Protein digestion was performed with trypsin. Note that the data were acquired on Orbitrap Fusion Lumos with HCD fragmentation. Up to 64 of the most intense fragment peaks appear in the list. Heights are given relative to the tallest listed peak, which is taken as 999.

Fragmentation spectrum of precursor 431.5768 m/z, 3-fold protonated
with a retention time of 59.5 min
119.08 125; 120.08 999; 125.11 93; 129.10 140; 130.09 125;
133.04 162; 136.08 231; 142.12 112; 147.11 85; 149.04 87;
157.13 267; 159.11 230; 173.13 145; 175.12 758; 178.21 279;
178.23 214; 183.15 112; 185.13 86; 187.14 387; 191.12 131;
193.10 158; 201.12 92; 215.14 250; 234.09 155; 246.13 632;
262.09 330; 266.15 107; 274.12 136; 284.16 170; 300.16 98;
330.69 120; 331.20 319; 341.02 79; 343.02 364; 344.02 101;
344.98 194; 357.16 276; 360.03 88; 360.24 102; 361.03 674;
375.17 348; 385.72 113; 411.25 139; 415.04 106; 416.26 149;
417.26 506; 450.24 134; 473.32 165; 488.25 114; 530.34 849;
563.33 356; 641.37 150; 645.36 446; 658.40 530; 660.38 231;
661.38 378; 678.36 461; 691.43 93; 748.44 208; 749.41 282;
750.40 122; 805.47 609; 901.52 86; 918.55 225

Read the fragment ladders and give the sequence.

The precursor m/z of 431.5768 at charge 3+ translates to a neutral mass of 1291.709 Da.

y ions, from the C-terminus, starting at water plus a proton (19.018):
y1 175.12: +156.10 = R
y? 417.26: +242.14 = a gap that may be E + L/I, or K + N (this step gives no order)
y? 530.34: +113.08 = L/I
y? 658.40: +128.06 = Q
y? 805.47: +147.07 = F
y? 918.55: +113.08 = L/I
MH+ exceeds the last y ion by 374.17, corresponding to a gap, not read here

For the b series, read from the N-terminus and start from a proton (1.007):
b2 215.14: +214.13 = a gap that may be L/I + T (this step gives no order)
b3 375.17: +160.03 = C(+57.02)
b4 488.25: +113.08 = L/I

Together the steps give [gap 214.13]C(+57.02)LFQL[gap 242.14]R, with each open stretch written as its mass. Each L may be isoleucine.

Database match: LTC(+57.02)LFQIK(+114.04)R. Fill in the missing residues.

214.13: LT, 214.132 by calculation
242.14: K(+114.04), 242.138 by calculation
Whole peptide: calculated 1291.707 Da, measured 1291.709.

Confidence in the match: firm, 99%
Peak labels: immonium F 120.08, y3 530.34, y1 175.12, y5 805.47, y4 658.40, y2 417.26, a2 187.14, b3 375.17, b3-H2O 357.16, b2 215.14, y6 918.55, immonium C(cam) 133.04, y4-NH3 641.37, b4 488.25, y6-NH3 901.52